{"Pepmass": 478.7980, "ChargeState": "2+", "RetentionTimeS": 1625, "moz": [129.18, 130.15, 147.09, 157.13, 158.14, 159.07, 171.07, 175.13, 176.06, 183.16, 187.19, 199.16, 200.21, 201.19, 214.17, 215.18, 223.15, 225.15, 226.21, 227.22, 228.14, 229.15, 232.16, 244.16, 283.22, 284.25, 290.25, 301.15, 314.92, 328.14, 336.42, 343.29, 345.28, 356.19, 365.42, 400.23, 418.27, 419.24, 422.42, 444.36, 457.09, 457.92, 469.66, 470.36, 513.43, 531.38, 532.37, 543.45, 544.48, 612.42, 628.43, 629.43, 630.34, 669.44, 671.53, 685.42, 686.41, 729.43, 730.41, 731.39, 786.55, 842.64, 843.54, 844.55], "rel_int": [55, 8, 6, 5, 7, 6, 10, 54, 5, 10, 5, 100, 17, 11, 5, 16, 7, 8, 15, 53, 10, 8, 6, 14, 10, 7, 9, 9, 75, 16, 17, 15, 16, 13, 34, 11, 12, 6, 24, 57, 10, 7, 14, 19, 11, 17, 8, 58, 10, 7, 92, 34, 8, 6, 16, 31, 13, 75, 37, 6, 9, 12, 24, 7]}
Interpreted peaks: 157.13 = y(1)-H2O, 158.14 = y(1)-NH3, 171.07 = b(2), 175.13 = y(1), 214.17 = y(2)-H2O, 215.18 = y(2)-NH3, 232.16 = y(2), 336.42 = y(6)(2+), 345.28 = y(3), 422.42 = y(8)(2+), 444.36 = y(4), 513.43 = b(5), 543.45 = y(5), 544.48 = y(5) isotope, 612.42 = b(6), 671.53 = y(6), 786.55 = y(7), 843.54 = y(8), 844.55 = y(8) isotope
Ranking:
* IGDKVVLGR | 99%
PTMs: none; Monoisotopic mass: 955.5815 Da; Mass error: -0.0 ppm; Backbone bonds with an ion: 8 of 8; Taxon: Mycolicibacterium smegmatis; Neutral mass: 955.581 Da

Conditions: Origin (species): Mycolicibacterium smegmatis. Sample details: material: whole cells; medium: Middlebrook 7H9; time: mid-exponential phase (OD600 0.8); genotype: wild type. The digestion used trypsin. Instrument used: Orbitrap Fusion. Expect fragment mass errors of up to 0.5 m/z.